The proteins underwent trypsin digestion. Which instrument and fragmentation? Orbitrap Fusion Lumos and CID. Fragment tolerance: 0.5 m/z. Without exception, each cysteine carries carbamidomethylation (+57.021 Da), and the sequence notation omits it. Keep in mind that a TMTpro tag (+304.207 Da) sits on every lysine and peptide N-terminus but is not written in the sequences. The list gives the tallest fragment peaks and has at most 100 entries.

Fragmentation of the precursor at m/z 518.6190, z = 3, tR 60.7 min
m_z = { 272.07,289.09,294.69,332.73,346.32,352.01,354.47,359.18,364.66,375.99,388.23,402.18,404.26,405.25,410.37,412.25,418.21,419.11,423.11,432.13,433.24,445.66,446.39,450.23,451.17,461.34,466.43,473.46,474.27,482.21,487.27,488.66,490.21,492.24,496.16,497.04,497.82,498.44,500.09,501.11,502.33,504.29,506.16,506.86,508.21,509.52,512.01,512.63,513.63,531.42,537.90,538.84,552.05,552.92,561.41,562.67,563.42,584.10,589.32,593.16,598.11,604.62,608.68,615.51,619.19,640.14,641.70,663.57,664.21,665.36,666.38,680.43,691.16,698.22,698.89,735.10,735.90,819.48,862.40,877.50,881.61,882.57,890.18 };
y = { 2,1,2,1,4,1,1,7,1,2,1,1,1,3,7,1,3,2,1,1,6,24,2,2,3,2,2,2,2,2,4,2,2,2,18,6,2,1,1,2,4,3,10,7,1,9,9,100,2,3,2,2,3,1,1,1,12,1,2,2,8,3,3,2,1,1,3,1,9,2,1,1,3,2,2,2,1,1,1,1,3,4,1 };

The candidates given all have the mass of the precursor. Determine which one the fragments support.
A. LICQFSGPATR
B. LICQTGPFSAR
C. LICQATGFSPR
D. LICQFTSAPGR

C

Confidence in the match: 0.99
Labelled peaks: 359.18 is y3, 418.21 is b1, 445.66 is b5 2+, 496.16 is b6 2+, 506.16 is y4, 512.01 is y9 2+, 531.42 is b2, 563.42 is y5, 598.11 is b8 2+, 664.21 is y6, 665.36 is y6 isotope